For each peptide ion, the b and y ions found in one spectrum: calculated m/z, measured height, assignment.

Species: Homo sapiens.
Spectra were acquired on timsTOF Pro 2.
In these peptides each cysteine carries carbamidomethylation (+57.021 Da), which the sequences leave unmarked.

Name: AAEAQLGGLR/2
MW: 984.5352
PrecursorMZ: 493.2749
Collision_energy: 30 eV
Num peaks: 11
272.124 241 b(3)+
343.161 335 b(4)+
345.224 252 y(3)+
402.246 906 y(4)+
471.220 373 b(5)+
515.330 533 y(5)+
584.304 730 b(6)+
643.389 999 y(6)+
714.426 659 y(7)+
843.468 467 y(8)+
914.505 373 y(9)+

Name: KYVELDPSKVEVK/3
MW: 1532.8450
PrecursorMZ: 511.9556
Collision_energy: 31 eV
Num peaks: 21
375.224 413 y(3)+
391.234 336 b(3)+
393.740 999 y(7)++
451.253 652 y(8)++
474.292 408 y(4)+
507.795 464 y(9)++
520.277 301 b(4)+
572.316 301 y(10)++
602.387 316 y(5)+
621.851 377 y(11)++
633.361 336 b(5)+
689.419 377 y(6)+
694.377 255 b(12)++
703.382 362 y(12)++
748.388 673 b(6)+
786.472 642 y(7)+
901.499 224 y(8)+
932.472 285 b(8)+
1014.583 311 y(9)+
1143.626 301 y(10)+
1288.678 326 b(11)+

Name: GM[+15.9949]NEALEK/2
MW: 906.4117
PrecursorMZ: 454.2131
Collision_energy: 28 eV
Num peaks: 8
319.107 389 b(3)+
389.239 70 y(3)+
448.150 424 b(4)+
460.277 279 y(4)+
589.319 250 y(5)+
632.271 453 b(6)+
703.362 999 y(6)+
850.398 372 y(7)+